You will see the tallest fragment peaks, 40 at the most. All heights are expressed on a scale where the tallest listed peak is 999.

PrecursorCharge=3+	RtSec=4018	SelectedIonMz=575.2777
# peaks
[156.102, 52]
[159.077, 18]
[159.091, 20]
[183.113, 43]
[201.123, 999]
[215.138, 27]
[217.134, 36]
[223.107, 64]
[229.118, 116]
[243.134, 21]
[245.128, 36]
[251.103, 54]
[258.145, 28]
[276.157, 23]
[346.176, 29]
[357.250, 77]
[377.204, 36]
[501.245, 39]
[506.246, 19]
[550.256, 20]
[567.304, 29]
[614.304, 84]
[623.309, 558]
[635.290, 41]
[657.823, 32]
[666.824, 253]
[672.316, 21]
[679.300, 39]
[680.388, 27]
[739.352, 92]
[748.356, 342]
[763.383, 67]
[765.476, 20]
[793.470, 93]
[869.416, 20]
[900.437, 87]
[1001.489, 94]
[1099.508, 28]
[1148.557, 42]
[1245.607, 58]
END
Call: DIYSPFTHKEETEK (firm)
Modifications: none | Elemental formula: C77H114N18O27 | Mass error: +0.7 ppm | Share of listed intensity explained: 85% | Bonds covered: 11 of 13 | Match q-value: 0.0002 | Source protein: Glutaredoxin-like protein (gua, O66753) | Residues: 63-76 | Organism: Aquifex aeolicus | Peptide ends: one end was not made by the enzyme | Order not shown by the fragments: D1-I2, E13-K14
Labelled peaks: y2 = 276.16, y3 = 377.20, y4 = 506.25, y5 = 635.29, y6 = 763.38, y7 = 900.44, y8 = 1001.49, y8 2+ = 501.25, y9 = 1148.56, y10 = 1245.61, y10 2+ = 623.31, y11 2+ = 666.82, y12 2+ = 748.36, b2 = 229.12, y2-H2O = 258.15, y10-H2O 2+ = 614.30, y11-H2O 2+ = 657.82, y12-H2O 2+ = 739.35, a2 = 201.12, internal PF-CO = 217.13, internal YS-CO = 223.11, internal PF = 245.13, internal YS = 251.10, internal PFT = 346.18

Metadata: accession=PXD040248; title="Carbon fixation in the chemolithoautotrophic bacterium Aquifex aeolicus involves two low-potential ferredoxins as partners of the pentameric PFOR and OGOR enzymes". The sample material stems from Aquifex aeolicus. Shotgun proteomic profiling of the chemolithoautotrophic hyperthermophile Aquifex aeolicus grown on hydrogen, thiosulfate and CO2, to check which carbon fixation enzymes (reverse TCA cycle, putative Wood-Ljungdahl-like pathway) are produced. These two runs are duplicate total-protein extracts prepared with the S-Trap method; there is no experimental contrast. Conditions of this sample: strain: VF5; material: cells; medium: SME mineral medium with thiosulfate under H2/CO2; time: late exponential phase; extract: total protein extract (5% SDS), S-Trap digestion. Digested with trypsin. Precursors were fragmented using HCD; instrument: Q Exactive.